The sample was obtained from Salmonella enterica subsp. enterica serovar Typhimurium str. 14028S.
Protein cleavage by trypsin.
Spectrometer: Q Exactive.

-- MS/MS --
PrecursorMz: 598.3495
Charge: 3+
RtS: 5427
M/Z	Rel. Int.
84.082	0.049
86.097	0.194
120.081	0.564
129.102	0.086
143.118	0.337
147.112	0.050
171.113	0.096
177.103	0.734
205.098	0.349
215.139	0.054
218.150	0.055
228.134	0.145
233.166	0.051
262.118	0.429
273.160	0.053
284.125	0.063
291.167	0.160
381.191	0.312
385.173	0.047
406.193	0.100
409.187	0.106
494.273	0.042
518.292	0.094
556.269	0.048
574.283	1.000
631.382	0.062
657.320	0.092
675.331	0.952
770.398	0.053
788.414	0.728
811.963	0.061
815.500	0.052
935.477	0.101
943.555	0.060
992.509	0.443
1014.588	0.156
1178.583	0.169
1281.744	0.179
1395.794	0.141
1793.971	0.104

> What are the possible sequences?
AVGAVNGPIAQAILGKDAK
Assignment confidence: high

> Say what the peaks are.
147.11	y1
218.15	y2
518.29	y5
631.38	y6
815.50	y8
943.56	y9
1014.59	y10
1281.74	y13
1395.79	y14
811.96	y17^2
171.11	b2
228.13	b3
129.10	y1-H2O
494.27	b6-H2O
143.12	a2
84.08	imm(K-NH3)
86.10	imm(L/I)
Further peaks fit a co-eluting peptide: GFGFITPADGSK, 2+, precursor 598.80. Ions: b2 205.10, b3 262.12, y3 291.17, y4 406.19, b4 409.19, y6 574.28, y7 675.33, y8 788.41, y9 935.48, y10 992.51